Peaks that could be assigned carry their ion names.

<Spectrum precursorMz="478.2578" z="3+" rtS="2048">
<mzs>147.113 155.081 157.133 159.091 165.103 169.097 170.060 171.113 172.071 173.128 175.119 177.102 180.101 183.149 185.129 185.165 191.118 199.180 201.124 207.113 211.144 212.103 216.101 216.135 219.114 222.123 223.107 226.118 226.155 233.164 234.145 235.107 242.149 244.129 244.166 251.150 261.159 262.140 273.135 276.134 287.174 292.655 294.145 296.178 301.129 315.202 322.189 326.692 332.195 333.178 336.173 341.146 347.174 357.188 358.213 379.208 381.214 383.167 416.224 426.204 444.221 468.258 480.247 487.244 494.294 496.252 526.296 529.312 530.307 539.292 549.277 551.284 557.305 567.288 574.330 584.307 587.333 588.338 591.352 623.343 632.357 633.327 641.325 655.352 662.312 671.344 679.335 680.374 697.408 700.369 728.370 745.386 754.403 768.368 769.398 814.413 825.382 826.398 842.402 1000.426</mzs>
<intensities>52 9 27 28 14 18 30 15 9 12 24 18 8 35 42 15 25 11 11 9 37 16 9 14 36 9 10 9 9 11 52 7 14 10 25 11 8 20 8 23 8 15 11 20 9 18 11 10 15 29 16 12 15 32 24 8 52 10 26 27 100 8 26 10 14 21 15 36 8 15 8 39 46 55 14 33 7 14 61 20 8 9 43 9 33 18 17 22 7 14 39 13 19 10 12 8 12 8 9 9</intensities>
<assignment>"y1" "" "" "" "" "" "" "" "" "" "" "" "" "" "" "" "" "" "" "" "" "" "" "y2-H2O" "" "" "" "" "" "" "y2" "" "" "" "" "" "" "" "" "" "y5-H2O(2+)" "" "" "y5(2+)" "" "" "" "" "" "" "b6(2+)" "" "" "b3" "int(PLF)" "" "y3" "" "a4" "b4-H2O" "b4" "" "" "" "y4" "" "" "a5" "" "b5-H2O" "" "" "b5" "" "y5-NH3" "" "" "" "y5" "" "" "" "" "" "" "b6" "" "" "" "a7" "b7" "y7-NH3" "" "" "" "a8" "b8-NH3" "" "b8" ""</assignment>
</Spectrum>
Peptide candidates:
1. RAESLNGNPLFSK	99%
Mods: none; Molecular formula: C62H101N19O20; Calculated monoisotopic mass: 1431.7470 Da; Bond coverage: 10 of 12; Taxon: Homo sapiens; Neutral mass: 1431.752 Da; Order not shown by the fragments: R1-E3
Probable co-eluting peptide: STHGLAILGPENPK (3+), giving y2 = 244.166, b4 = 383.167, b5 = 496.252, b6 = 567.288, y5 = 584.307, y6 = 641.325, b7 = 680.374

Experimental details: Derived from Homo sapiens. Recorded for this sample: strain: A549; material: cells; extract: streptavidin pull-down of biotinylated proteins. The protein sample was treated with trypsin for digestion. Which instrument and fragmentation? Q Exactive HF and HCD.